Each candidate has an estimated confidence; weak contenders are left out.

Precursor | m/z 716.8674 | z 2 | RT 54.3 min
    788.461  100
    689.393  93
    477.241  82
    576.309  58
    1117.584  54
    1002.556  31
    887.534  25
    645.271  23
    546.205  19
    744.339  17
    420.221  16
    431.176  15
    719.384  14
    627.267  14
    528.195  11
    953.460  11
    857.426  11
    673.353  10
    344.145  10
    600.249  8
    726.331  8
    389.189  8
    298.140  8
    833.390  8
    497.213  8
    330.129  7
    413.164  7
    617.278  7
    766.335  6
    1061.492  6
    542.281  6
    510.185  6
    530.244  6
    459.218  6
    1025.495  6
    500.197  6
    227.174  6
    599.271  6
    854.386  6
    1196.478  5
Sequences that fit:
1. SNSNEILVDDKAK - favoured, 80%
Peaks accounted for: {"y5": 576.31, "y7": 788.46, "y12++": 673.35, "b6": 645.27, "b8": 857.43, "b6-H2O": 627.27, "internal VDD": 330.13}

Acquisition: Organism: Arabidopsis thaliana. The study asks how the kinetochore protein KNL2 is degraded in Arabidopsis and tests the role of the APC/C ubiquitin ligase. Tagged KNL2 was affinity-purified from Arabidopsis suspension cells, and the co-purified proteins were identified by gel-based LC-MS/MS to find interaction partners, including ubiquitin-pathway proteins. Sample details: extract: IgG bead affinity purification, in-gel tryptic digest. Enzyme used for proteolysis: trypsin. Acquisition was done on maXis.